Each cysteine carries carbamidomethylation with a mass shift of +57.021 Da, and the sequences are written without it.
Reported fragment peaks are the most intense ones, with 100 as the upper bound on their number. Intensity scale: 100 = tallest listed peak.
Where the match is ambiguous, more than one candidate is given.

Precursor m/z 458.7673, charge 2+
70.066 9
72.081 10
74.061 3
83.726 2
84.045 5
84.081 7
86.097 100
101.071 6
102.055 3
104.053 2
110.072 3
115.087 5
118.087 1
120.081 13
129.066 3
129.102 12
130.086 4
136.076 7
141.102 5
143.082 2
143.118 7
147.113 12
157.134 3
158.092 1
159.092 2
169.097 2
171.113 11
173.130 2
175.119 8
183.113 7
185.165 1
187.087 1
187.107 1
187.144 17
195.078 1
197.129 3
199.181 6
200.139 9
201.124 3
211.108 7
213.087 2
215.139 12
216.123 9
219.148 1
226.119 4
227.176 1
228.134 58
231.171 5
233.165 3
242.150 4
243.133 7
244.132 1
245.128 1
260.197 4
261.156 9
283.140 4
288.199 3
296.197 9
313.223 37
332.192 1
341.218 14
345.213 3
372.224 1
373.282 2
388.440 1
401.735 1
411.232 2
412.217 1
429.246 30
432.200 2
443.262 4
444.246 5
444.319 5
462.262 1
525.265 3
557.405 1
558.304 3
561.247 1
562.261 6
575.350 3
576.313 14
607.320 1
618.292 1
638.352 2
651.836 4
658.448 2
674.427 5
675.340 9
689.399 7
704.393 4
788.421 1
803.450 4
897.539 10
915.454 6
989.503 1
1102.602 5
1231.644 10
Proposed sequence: LNIFPANK
Confidence: 99%
Could also be: none in contention
PTMs: none
Theoretical neutral mass: 915.5178 Da
Precursor mass error: +2.4 ppm
Intensity explained: 55%
Cleavages seen: 7 of 7
Precursor neutral mass: 915.520 Da
Order not shown by the fragments: none
Fragment annotation: P immonium at 70.066, K-NH3 immonium at 84.081, L/I immonium at 86.097, F immonium at 120.081, y(1)-H2O at 129.102, y(1)-NH3 at 130.086, internal PA-CO at 141.102, y(1) at 147.113, internal PA at 169.097, a(2) at 200.139, b(2)-NH3 at 211.108, b(2) at 228.134, y(2)-NH3 at 244.132, internal FP at 245.128, y(2) at 261.156, internal PAN at 283.140, a(3) at 313.223, y(3) at 332.192, b(3) at 341.218, y(4)-H2O at 411.232, y(4)-NH3 at 412.217, y(4) at 429.246, y(5) at 576.313, y(6) at 689.399, y(7) at 803.450

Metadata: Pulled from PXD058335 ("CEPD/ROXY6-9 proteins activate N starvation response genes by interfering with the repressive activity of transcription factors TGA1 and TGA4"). The biological source of the sample is Arabidopsis thaliana. The sample: strain: Col-0; material: root; treatment: biotin 150 µM, 1 h; extract: streptavidin pull-down of biotinylated proteins. Protein digestion was performed with trypsin. These spectra were measured on Q Exactive HF. Charge deconvolution was applied to those fragments whose charge was readable.